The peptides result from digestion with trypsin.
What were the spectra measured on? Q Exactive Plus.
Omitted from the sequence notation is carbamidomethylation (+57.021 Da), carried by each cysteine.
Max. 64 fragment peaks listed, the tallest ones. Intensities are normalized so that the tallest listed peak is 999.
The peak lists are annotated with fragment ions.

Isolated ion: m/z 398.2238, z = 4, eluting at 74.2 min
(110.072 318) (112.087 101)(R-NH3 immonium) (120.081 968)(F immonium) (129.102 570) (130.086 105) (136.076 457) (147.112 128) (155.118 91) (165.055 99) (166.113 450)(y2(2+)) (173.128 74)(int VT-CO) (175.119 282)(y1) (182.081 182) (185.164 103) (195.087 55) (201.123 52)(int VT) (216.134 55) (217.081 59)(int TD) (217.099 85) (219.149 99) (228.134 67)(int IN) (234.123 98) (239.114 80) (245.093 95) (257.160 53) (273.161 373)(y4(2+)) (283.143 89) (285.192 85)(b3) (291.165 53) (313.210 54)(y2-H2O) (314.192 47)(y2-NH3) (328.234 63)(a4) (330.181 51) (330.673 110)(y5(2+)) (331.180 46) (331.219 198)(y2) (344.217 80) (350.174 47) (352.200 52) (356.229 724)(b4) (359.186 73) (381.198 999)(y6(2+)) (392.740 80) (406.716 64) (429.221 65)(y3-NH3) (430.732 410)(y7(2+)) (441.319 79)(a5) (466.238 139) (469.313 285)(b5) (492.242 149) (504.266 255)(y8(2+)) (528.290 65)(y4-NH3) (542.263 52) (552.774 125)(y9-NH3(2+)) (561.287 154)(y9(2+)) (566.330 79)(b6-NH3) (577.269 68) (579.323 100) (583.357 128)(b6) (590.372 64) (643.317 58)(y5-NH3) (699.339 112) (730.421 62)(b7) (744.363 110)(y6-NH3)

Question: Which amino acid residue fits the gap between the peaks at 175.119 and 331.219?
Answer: A gap of 156.100 fits arginine (R), residue mass 156.101.

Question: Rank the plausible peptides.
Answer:
#1 KGVAINFVTDVDRR	99%

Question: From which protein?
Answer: Eukaryotic initiation factor 4A (AaeL_AAEL013359, A6KW71), residues 367 to 380.

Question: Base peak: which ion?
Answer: m/z 381.198 represents y6(2+), namely the last 6 residues (TDVDRR), charge 2+.

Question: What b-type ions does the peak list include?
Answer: b3, b4, b5, b6 and b7.